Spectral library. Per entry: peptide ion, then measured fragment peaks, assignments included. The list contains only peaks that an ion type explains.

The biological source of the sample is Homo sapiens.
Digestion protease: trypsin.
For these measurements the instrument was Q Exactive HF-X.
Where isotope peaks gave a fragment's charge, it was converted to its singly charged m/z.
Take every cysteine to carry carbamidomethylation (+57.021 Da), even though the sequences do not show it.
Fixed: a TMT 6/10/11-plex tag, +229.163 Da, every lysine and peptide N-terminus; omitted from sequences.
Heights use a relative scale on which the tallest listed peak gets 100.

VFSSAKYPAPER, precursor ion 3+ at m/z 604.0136
{112.087, 4} (immonium R-NH3)
{120.081, 4} (immonium F)
{136.076, 8} (immonium Y)
{158.093, 6} (y1-NH3)
{175.119, 53} (y1)
{230.171, 100} (intact tag)
{301.245, 27} (a1)
{329.240, 34} (b1)
{384.189, 16} (y3-NH3)
{401.215, 5} (y3)
{448.315, 2} (a2)
{476.308, 5} (b2)
{563.341, 4} (b3)
{569.306, 14} (y5)
{721.411, 2} (b5)
{732.369, 5} (y6)
{1050.675, 4} (a6)
{1078.669, 24} (b6)
{1160.667, 2} (y8)
{1213.738, 12} (a7)
{1241.734, 25} (b7)
Confidence in the match: 0.99

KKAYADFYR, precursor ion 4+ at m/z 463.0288
{112.087, 5} (immonium R-NH3)
{120.081, 16} (immonium F)
{136.076, 29} (immonium Y)
{158.093, 10} (y1-NH3)
{175.120, 38} (y1)
{230.171, 100} (intact tag)
{321.157, 5} (y2-NH3)
{338.183, 4} (y2)
{485.252, 22} (y3)
{600.279, 2} (y4)
{671.316, 2} (y5)
{905.418, 2} (y7)
{916.695, 6} (a2)
{1150.795, 6} (a4)
{1178.790, 4} (b4)
{1262.675, 2} (y8)
{1364.854, 68} (b6)
{1511.923, 3} (b7)
{1849.099, 37} (prec)
Confidence in the match: 0.99

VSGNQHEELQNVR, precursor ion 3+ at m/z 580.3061
{101.071, 11} (immonium Q)
{102.055, 12} (immonium E)
{110.072, 100} (immonium H)
{112.087, 5} (immonium R-NH3)
{158.093, 7} (y1-NH3)
{172.072, 2} (int(GN))
{175.120, 35} (y1)
{186.124, 2} (int(NV-CO))
{214.119, 2} (int(NV))
{215.140, 7} (int(EL-CO))
{230.171, 58} (intact tag)
{239.115, 3} (int(HE-CO))
{242.151, 3} (int(LQ))
{243.110, 2} (int(NQ))
{243.135, 2} (int(EL))
{249.099, 5} (int(HE-H2O))
{259.093, 3} (int(EE))
{267.110, 4} (int(HE))
{274.189, 3} (y2)
{301.245, 6} (a1)
{329.240, 12} (b1)
{371.205, 4} (y3-NH3)
{388.232, 5} (y3)
{416.272, 9} (b2)
{426.732, 4} (b6++)
{473.294, 18} (b3)
{516.290, 9} (y4)
{559.343, 8} (a4)
{587.337, 39} (b4)
{687.401, 18} (a5)
{715.397, 39} (b5)
{758.420, 35} (y6)
{835.431, 4} (b6-NH3)
{869.452, 3} (y7-H2O)
{887.461, 18} (y7)
{981.498, 10} (b7)
{1110.542, 12} (b8)
{1223.627, 2} (b9)
Confidence in the match: 0.99

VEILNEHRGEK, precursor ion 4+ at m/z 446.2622
{102.055, 7} (immonium E)
{110.071, 10} (immonium H)
{112.087, 1} (immonium R-NH3)
{228.135, 1} (int(LN))
{230.171, 32} (intact tag)
{294.168, 1} (int(HR))
{301.245, 11} (a1)
{329.239, 25} (b1)
{376.277, 10} (y1)
{430.287, 13} (a2)
{458.282, 100} (b2)
{483.770, 3} (y6-H2O++)
{487.309, 1} (y2-H2O)
{492.776, 5} (y6++)
{505.320, 2} (y2)
{543.372, 12} (a3)
{553.355, 1} (b3-H2O)
{562.341, 14} (y3)
{571.367, 33} (b3)
{684.452, 4} (b4)
{701.415, 1} (y4-NH3)
{718.443, 5} (y4)
{838.475, 6} (y5-NH3)
{855.502, 35} (y5)
{1081.561, 13} (y7-NH3)
{1098.588, 47} (y7)
{1194.647, 6} (y8-NH3)
Confidence in the match: 0.99

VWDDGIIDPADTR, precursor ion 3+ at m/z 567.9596
{112.087, 3} (immonium R-NH3)
{141.103, 4} (int(PA-CO))
{143.118, 3} (int(GI-CO))
{158.093, 4} (y1-NH3)
{159.092, 5} (immonium W)
{169.098, 4} (int(PA))
{171.114, 1} (int(GI))
{173.056, 1} (int(DG))
{175.120, 15} (y1)
{185.093, 3} (int(DP-CO))
{201.124, 4} (int(ID-CO))
{213.088, 2} (int(DP))
{217.083, 2} (int(DT))
{229.119, 4} (int(ID))
{230.171, 30} (intact tag)
{259.141, 5} (y2-NH3)
{276.168, 100} (y2)
{284.125, 9} (int(DPA))
{301.245, 13} (a1)
{329.240, 31} (b1)
{374.168, 2} (y3-NH3)
{385.173, 2} (int(PADT))
{391.195, 5} (y3)
{462.232, 9} (y4)
{487.325, 1} (a2)
{515.319, 7} (b2)
{541.275, 2} (y5-H2O)
{542.258, 5} (y5-NH3)
{559.285, 99} (y5)
{630.348, 17} (b3)
{674.313, 8} (y6)
{727.365, 1} (b4-H2O)
{745.375, 36} (b4)
{774.400, 1} (a5)
{787.397, 7} (y7)
{802.396, 73} (b5)
{887.485, 7} (a6)
{915.481, 5} (b6)
Confidence in the match: 0.99

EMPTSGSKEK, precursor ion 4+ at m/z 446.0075
{102.055, 2} (immonium E)
{104.053, 14} (immonium M)
{145.061, 2} (int(SG))
{230.171, 60} (intact tag)
{244.158, 1} (y2-H2O++)
{331.219, 20} (a1)
{359.214, 100} (b1)
{376.277, 20} (y1)
{462.259, 17} (a2)
{487.308, 4} (y2-H2O)
{490.254, 82} (b2)
{502.320, 1} (int(GSK))
{505.319, 13} (y2)
{587.308, 2} (b3)
{670.344, 6} (b4-H2O)
{844.566, 1} (y3-H2O)
{862.578, 14} (y3)
{931.601, 1} (y4-H2O)
{949.610, 16} (y4)
{1006.632, 38} (y5)
{1093.664, 54} (y6)
{1176.699, 2} (y7-H2O)
{1194.711, 10} (y7)
{1273.757, 1} (y8-H2O)
{1291.764, 2} (y8)
Confidence in the match: 0.99